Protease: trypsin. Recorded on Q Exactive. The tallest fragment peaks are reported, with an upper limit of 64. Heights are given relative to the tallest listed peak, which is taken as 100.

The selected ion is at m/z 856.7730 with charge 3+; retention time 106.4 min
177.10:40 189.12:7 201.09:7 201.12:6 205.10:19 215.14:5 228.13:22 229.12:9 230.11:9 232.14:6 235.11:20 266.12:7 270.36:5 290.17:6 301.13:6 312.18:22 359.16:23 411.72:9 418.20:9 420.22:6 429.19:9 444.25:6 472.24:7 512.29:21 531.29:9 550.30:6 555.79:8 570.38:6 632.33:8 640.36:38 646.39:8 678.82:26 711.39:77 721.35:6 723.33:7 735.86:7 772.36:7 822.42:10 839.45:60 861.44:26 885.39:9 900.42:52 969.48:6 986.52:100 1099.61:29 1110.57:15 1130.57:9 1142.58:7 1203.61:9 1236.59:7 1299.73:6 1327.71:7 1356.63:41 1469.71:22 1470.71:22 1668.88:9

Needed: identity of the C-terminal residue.
That is arginine (R).

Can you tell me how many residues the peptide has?
The peptide is 22 residues long.

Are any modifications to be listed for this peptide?
Modifications to report: none.

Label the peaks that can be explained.
mz,ion
312.18,y2
512.29,y4
640.36,y5
711.39,y6
839.45,y7
420.22,y7(2+)
986.52,y8
1099.61,y9
550.30,y9(2+)
1327.71,y11
1668.88,y14
230.11,b3
359.16,b4
472.24,b5
772.36,b7
900.42,b8
1110.57,b10
555.79,b10(2+)
1356.63,b12
678.82,b12(2+)
1469.71,b13
822.42,y7-17
411.72,y7-17(2+)
444.25,a5
201.09,internal AE
201.12,internal TV
229.12,internal DL
266.12,internal HQ
301.13,internal YH
429.19,internal YHQ
1470.71,b13 isotope

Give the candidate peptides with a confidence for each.
SAAEIYHQPLMDLLFQAQTVHR (very strong)

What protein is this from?
Biotin synthase 2 (bioB2, A1B656), residues 7 to 28.

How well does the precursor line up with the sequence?
Calculation gives m/z 856.7724, hence an error of +0.7 ppm.

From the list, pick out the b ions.
b3, b4, b5, b7, b8, b10, b12 and b13.